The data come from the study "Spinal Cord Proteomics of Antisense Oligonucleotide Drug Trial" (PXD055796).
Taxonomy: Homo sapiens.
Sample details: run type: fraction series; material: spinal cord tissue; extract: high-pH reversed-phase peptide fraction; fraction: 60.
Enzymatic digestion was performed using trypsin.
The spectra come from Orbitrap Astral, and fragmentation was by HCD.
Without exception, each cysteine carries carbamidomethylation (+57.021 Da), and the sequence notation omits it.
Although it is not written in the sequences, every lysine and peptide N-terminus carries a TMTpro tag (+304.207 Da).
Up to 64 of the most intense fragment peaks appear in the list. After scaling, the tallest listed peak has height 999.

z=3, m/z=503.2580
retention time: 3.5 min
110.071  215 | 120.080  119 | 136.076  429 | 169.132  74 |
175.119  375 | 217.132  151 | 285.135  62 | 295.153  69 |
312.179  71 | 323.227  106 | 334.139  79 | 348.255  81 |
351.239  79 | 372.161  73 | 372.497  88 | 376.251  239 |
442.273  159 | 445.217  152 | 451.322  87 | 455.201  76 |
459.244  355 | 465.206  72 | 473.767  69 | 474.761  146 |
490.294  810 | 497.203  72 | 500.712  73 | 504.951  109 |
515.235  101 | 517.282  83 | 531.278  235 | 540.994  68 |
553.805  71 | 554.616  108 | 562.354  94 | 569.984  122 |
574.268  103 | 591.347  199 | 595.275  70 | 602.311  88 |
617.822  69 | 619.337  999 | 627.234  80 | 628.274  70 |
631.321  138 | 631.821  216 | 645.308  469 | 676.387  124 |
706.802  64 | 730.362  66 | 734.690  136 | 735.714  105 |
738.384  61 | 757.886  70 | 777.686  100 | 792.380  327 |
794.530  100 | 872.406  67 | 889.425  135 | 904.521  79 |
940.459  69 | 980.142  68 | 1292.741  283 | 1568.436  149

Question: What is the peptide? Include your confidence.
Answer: ANEPFADFHR 0.99

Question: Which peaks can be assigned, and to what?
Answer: 110.071 imm(H), 120.080 imm(F), 175.119 y1, 285.135 int. FH, 295.153 y2-NH3, 312.179 y2, 334.139 int. FAD, 348.255 a1, 376.251 b1, 445.217 y7++, 459.244 y3, 490.294 b2, 574.268 y4, 591.347 a3, 602.311 b3-NH3, 619.337 b3, 628.274 y5-NH3, 645.308 y5, 792.380 y6, 872.406 y7-NH3, 889.425 y7

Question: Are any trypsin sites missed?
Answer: No.

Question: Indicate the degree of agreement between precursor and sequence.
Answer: Referenced to the computed m/z of 503.2586, the error is -1.2 ppm.

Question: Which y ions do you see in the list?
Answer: y1, y2, y3, y4, y5, y6 and y7.

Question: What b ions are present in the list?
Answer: b1, b2 and b3.